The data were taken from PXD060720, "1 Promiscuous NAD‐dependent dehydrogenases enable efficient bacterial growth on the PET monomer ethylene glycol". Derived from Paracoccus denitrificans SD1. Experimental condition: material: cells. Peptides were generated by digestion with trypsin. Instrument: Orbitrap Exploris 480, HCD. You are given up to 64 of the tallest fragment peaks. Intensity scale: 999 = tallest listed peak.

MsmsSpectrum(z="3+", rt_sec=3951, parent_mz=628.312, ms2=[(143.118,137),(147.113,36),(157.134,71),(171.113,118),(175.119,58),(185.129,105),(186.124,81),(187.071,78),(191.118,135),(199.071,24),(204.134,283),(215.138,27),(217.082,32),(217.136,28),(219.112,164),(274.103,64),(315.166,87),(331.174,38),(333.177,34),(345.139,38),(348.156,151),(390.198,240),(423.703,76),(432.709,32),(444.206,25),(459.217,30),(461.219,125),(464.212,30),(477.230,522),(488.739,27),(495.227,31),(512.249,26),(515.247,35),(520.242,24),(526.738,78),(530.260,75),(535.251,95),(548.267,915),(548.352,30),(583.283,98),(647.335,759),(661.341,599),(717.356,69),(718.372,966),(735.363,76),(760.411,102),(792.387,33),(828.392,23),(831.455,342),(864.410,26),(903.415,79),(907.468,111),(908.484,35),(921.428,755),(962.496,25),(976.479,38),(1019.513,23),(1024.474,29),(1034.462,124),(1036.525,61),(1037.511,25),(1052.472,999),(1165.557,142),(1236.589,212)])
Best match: KGYDALSEGMLAVASGEGK
Est. probability: 99%
Theoretical neutral mass: 1881.9142 Da | Backbone bonds with an ion: 16 of 18 | Precursor neutral mass: 1881.914 Da
Peak identities: [(147.11, "y(1)"), (204.13, "y(2)"), (333.18, "y(3)"), (390.20, "y(4)"), (477.23, "y(5)"), (548.27, "y(6)"), (647.34, "y(7)"), (718.37, "y(8)"), (831.46, "y(9)"), (962.50, "y(10)"), (1019.51, "y(11)"), (512.25, "y(16)+++"), (186.12, "b(2)"), (464.21, "b(4)"), (535.25, "b(5)"), (735.36, "b(7)"), (864.41, "b(8)"), (432.71, "b(8)++"), (921.43, "b(9)"), (461.22, "b(9)++"), (1052.47, "b(10)"), (526.74, "b(10)++"), (1165.56, "b(11)"), (583.28, "b(11)++"), (1236.59, "b(12)"), (315.17, "y(3)-H2O"), (459.22, "y(5)-H2O"), (530.26, "y(6)-H2O"), (331.17, "b(3)-H2O"), (717.36, "b(7)-H2O"), (423.70, "b(8)-H2O++"), (903.42, "b(9)-H2O"), (1034.46, "b(10)-H2O"), (1024.47, "a(10)"), (143.12, "int AV-CO"), (157.13, "int AL-CO"), (171.11, "int AV"), (185.13, "int AL"), (187.07, "int DA"), (199.07, "int SE-H2O"), (217.08, "int SE"), (274.10, "int SEG"), (345.14, "int ASGE")]